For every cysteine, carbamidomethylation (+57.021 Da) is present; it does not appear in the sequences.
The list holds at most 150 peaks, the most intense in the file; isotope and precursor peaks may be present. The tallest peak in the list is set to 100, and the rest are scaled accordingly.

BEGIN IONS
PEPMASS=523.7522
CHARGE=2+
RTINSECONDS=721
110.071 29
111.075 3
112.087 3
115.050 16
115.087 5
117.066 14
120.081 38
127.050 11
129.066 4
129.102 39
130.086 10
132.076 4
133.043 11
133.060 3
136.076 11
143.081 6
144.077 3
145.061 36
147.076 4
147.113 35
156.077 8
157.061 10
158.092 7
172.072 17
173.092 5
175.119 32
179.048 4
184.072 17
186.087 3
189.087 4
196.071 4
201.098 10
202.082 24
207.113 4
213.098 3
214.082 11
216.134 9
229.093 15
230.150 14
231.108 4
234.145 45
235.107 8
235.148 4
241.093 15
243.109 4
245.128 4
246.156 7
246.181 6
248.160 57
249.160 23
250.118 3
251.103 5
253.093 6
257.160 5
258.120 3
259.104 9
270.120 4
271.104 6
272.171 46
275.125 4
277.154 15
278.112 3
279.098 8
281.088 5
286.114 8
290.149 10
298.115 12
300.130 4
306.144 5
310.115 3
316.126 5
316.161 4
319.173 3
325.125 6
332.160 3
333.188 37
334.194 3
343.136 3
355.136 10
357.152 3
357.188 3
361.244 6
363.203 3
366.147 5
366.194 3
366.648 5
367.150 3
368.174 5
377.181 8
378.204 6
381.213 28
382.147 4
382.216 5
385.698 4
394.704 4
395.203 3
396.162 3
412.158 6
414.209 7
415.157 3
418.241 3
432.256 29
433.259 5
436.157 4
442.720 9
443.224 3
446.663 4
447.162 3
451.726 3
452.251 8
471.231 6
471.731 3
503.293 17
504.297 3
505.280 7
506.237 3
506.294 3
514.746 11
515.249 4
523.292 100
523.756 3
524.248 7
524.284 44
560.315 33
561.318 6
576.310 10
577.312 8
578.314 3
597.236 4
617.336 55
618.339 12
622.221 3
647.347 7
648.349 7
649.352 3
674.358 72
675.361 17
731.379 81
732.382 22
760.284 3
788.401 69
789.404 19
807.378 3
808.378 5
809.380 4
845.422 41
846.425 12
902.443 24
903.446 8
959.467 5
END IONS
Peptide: SGGGGGGGGAVSAR
Certainty: very strong, 99%
Mods: none
Elemental formula: C39H67N17O17
Share of listed intensity explained: 50%
Backbone bonds with an ion: 13 of 13
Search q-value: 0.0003
Source protein: Transporter (SLC6A11, E1BPI1)
Residues: 25-38
Specificity: one end was not made by the enzyme
Marked peaks: 175.119 y1, 246.156 y2, 333.188 y3, 432.256 y4, 503.293 y5, 560.315 y6, 617.336 y7, 674.358 y8, 731.379 y9, 366.194 y9 2+, 788.401 y10, 394.704 y10 2+, 845.422 y11, 902.443 y12, 451.726 y12 2+, 959.467 y13, 145.061 b2, 202.082 b3, 259.104 b4, 316.126 b5, 158.092 y1-NH3, 316.161 y3-NH3, 357.188 y9-H2O 2+, 385.698 y10-H2O 2+, 414.209 y11-H2O 2+, 442.720 y12-H2O 2+, 471.231 y13-H2O 2+, 127.050 b2-H2O, 184.072 b3-H2O, 241.093 b4-H2O, 298.115 b5-H2O, 355.136 b6-H2O, 412.158 b7-H2O, 597.236 b10-H2O, 117.066 a2, 231.108 a4, 514.746 parent-H2O 2+, 523.756 parent 2+, 115.050 int(GG), 129.066 int(GA), 172.072 int(GGG), 186.087 int(GGA), 229.093 int(GGGG), 243.109 int(GGGA), 112.087 imm. R-NH3, 334.194 y3 isotope, 395.203 y10 2+ isotope, 433.259 y4 isotope, 443.224 y12-H2O 2+ isotope, 471.731 y13-H2O 2+ isotope, 504.297 y5 isotope, 515.249 parent-H2O 2+ isotope, 561.318 y6 isotope, 618.339 y7 isotope, 675.361 y8 isotope, 732.382 y9 isotope, 789.404 y10 isotope, 846.425 y11 isotope, 903.446 y12 isotope

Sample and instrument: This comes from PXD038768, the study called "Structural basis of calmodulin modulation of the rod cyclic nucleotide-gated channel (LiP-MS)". The sample was obtained from Bos taurus. Recorded for this sample: material: rod outer segment membranes. Protease: trypsin. Instrument = Orbitrap Exploris 480; fragmentation = HCD.